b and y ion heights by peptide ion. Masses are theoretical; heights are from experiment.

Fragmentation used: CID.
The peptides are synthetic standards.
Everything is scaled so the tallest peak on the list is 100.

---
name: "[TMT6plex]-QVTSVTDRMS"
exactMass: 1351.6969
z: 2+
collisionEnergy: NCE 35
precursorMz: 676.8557
mz: [237.090, 358.229, 393.191, 457.297, 508.218, 558.345, 609.266, 624.334, 645.377, 708.334, 744.445, 795.367, 845.493, 896.414, 960.520, 995.483]
intensity: [1, 37, 50, 22, 3, 100, 11, 30, 38, 5, 31, 13, 14, 36, 72, 38]
assignment: ["y2", "b1", "y3", "b2", "y4", "b3", "y5", "b9++", "b4", "y6", "b5", "y7", "b6", "y8", "b7", "y9"]

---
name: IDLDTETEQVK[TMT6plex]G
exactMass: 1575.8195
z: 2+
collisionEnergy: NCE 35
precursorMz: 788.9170
mz: [229.118, 342.202, 433.297, 457.229, 532.366, 558.277, 560.806, 618.319, 660.424, 674.862, 687.320, 732.375, 751.401, 890.514, 917.410, 1019.557, 1045.468, 1120.605, 1144.537, 1235.632, 1348.716]
intensity: [1, 1, 60, 9, 24, 6, 6, 1, 25, 9, 13, 3, 100, 27, 10, 11, 15, 10, 33, 3, 1]
assignment: ["b2", "b3", "y2", "b4", "y3", "b5", "y8++", "y9++", "y4", "y10++", "b6", "y11++", "b11++", "y6", "b8", "y7", "b9", "y8", "b10", "y9", "y10"]

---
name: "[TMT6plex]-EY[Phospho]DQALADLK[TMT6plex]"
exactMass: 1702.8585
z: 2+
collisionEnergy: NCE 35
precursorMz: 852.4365
mz: [359.213, 376.276, 489.360, 602.242, 604.387, 673.334, 675.424, 717.269, 788.508, 845.328, 859.545, 916.365, 987.604, 1029.449, 1100.486, 1102.631, 1215.513, 1328.597, 1345.660]
intensity: [6, 27, 100, 7, 23, 1, 26, 95, 26, 5, 10, 17, 48, 28, 24, 4, 89, 16, 8]
assignment: ["b1", "y1", "y2", "b2", "y3", "y9++", "y4", "b3", "y5", "b4", "y6", "b5", "y7", "b6", "b7", "y8", "b8", "b9", "y9"]

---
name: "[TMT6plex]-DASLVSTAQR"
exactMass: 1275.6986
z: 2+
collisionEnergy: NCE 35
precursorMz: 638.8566
mz: [303.178, 345.197, 374.215, 416.234, 475.262, 503.266, 562.294, 616.350, 661.363, 715.419, 774.447, 802.451, 861.479, 903.498, 932.516, 974.536, 1102.594]
intensity: [3, 49, 5, 20, 10, 28, 26, 100, 25, 77, 22, 27, 39, 14, 70, 19, 30]
assignment: ["y2", "b1", "y3", "b2", "y4", "b3", "y5", "b4", "y6", "b5", "y7", "b6", "y8", "b7", "y9", "b8", "b9"]

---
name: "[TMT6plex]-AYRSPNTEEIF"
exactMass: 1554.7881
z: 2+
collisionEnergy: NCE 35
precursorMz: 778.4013
mz: [279.170, 301.207, 459.753, 464.271, 510.277, 574.799, 620.372, 638.303, 639.320, 695.862, 707.404, 849.399, 918.500, 936.431, 1019.547, 1092.532, 1148.590, 1255.595, 1277.632, 1390.716]
intensity: [1, 2, 3, 2, 3, 17, 5, 4, 99, 100, 3, 2, 2, 1, 1, 2, 5, 4, 12, 1]
assignment: ["y2", "b1", "b6++", "b2", "b7++", "b8++", "b3", "y5", "b9++", "b10++", "b4", "y7", "b6", "y8", "b7", "y9", "b8", "y10", "b9", "b10"]

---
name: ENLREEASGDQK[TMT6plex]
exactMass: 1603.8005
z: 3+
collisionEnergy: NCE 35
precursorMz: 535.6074
mz: [244.093, 252.671, 310.184, 321.664, 338.695, 357.177, 376.276, 382.211, 417.730, 421.704, 465.220, 482.251, 493.731, 504.334, 513.278, 551.244, 615.273, 619.361, 624.823, 642.321, 676.383, 681.365, 763.415, 771.363, 842.400, 929.432, 986.454, 1101.481]
intensity: [29, 21, 21, 8, 27, 2, 100, 49, 13, 6, 10, 8, 11, 65, 36, 29, 43, 16, 10, 2, 14, 8, 6, 6, 21, 11, 6, 5]
assignment: ["b2", "y2++", "y3++", "b5++", "y4++", "b3", "y1", "y5++", "y6++", "b7++", "b8++", "y7++", "b9++", "y2", "b4", "b10++", "b11++", "y3", "y9++", "b5", "y4", "y10++", "y5", "b6", "b7", "b8", "b9", "b10"]

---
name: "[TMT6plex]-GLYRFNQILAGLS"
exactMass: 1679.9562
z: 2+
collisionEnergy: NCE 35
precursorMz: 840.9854
mz: [400.276, 490.779, 554.809, 559.819, 563.339, 611.351, 667.893, 697.893, 701.419, 703.411, 719.440, 731.922, 788.464, 815.462, 980.552, 1108.610, 1118.632, 1221.694, 1334.778, 1405.815, 1462.837]
intensity: [1, 2, 8, 2, 1, 14, 33, 3, 1, 34, 5, 100, 73, 3, 2, 2, 2, 4, 3, 2, 2]
assignment: ["b2", "b6++", "b7++", "y10++", "b3", "b8++", "b9++", "y12++", "y7", "b10++", "b4", "b11++", "b12++", "y8", "b6", "b7", "y10", "b8", "b9", "b10", "b11"]

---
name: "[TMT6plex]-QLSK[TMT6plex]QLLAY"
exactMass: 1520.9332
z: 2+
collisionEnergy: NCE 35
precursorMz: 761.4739
mz: [358.229, 458.305, 471.313, 522.334, 558.345, 578.876, 635.418, 670.937, 915.603, 964.603, 1043.661, 1051.635, 1156.745, 1164.719]
intensity: [7, 4, 4, 24, 4, 62, 100, 88, 2, 2, 2, 7, 1, 5]
assignment: ["b1", "b4++", "b2", "b5++", "b3", "b6++", "b7++", "b8++", "b4", "y6", "b5", "y7", "b6", "y8"]

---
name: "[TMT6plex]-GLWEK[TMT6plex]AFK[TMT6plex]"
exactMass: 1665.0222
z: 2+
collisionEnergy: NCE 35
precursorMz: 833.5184
mz: [287.192, 376.276, 400.276, 476.323, 523.344, 536.831, 540.845, 572.350, 586.355, 594.381, 633.884, 645.884, 690.426, 715.398, 951.639, 1072.656, 1080.682, 1143.693, 1266.761, 1290.761, 1379.845]
intensity: [18, 60, 43, 81, 67, 16, 14, 16, 34, 67, 68, 46, 35, 92, 100, 67, 55, 66, 79, 62, 14]
assignment: ["b1", "y1", "b2", "y4++", "y2", "b5++", "y5++", "b6++", "b3", "y3", "y6++", "b7++", "y7++", "b4", "y4", "b5", "y5", "b6", "y6", "b7", "y7"]

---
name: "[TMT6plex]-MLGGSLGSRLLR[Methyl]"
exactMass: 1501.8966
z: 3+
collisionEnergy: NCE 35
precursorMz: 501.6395
mz: [189.135, 286.206, 302.219, 329.722, 358.232, 361.211, 414.774, 415.303, 458.290, 474.295, 486.801, 515.312, 531.316, 544.808, 571.404, 588.338, 601.350, 657.892, 658.436, 675.370, 715.457, 788.454, 845.475, 932.507]
intensity: [16, 1, 6, 3, 3, 9, 4, 14, 3, 10, 7, 9, 5, 13, 20, 16, 16, 43, 34, 100, 10, 5, 3, 1]
assignment: ["y1", "y4++", "y2", "y5++", "y6++", "b1", "y7++", "y3", "y8++", "b2", "y9++", "y10++", "b3", "b9++", "y4", "b4", "b10++", "b11++", "y5", "b5", "y6", "b6", "b7", "b8"]